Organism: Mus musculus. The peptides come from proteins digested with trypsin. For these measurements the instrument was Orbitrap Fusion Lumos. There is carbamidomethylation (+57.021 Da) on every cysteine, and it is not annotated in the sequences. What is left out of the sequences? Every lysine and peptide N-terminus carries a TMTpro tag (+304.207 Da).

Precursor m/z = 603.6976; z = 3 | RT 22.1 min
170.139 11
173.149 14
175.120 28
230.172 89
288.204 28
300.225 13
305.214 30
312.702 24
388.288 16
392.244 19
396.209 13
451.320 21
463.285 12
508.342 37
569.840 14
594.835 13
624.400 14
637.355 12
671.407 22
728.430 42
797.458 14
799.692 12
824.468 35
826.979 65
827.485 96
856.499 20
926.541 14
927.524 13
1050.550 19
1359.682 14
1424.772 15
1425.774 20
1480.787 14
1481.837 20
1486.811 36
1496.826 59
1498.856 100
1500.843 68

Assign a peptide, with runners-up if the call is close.
SKEQGYGK, probability 99%

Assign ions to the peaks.
| m/z | ion |
|---|---|
| 305.214 | whole tag |
| 392.244 | b1 |
| 451.320 | y1 |
| 508.342 | y2 |
| 569.840 | b5^2+ |
| 671.407 | y3 |
| 728.430 | y4 |

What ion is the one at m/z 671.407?
At m/z 671.407 the ion is y3, which denotes the last 3 residues (YGK), charge 1+.